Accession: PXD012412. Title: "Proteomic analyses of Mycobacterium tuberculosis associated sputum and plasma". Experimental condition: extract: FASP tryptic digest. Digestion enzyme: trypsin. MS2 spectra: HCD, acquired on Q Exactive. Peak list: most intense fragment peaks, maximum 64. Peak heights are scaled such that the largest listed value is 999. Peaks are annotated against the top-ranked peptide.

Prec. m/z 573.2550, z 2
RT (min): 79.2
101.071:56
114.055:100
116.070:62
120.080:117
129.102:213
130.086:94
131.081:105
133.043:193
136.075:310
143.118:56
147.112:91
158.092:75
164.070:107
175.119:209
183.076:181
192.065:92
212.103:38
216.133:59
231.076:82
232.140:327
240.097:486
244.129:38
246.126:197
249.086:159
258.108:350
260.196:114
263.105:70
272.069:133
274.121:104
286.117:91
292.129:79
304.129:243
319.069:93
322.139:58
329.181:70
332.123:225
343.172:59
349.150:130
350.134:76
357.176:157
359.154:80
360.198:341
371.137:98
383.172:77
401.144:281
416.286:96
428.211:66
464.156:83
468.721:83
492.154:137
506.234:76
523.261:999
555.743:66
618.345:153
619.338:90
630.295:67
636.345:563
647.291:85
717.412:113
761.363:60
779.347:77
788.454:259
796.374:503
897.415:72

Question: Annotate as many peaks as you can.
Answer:
175.119 → y_1+ +R
232.140 → y_2+ +G
360.198 → y_3+ +Q
523.261 → y_4+ +Y
636.345 → y_5+ +I
796.374 → y_6+ +C[+57.0215]
897.415 → y_7+ +T
192.065 → b_1+ +[+27.9949]-Y
249.086 → b_2+ +G
350.134 → b_3+ +T
158.092 → y_1-NH3+
343.172 → y_3-NH3+
506.234 → y_4-NH3+
779.347 → y_6-NH3+
468.721 → y_8-H2O++
231.076 → b_2-H2O+
332.123 → b_3-H2O+
492.154 → b_4-H2O+
164.070 → a_1+
322.139 → a_3+
246.126 → int C[+57.0215]I-CO
274.121 → int C[+57.0215]I
292.129 → int YQ
349.150 → int YQG
101.071 → Imm-Q
133.043 → Imm-C(cam)
136.075 → Imm-Y

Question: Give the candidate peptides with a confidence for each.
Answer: [+27.9949]-YGTC[+57.0215]IYQGR
Est. probability: 90%

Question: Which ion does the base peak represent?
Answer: The signal at m/z 523.261 corresponds to y_4+, namely the last 4 residues (YQGR), charge 1+.

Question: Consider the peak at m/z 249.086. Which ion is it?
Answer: The peak at m/z 249.086 belongs to b_2+, i.e. the first 2 residues (YG), charge 1+.

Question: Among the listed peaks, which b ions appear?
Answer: b1, b2 and b3.

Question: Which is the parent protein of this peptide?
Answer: Neutrophil defensin 3 (DEFA3, P59666, Homo sapiens), residues 80 to 88 (other genes whose proteins hold it: 1).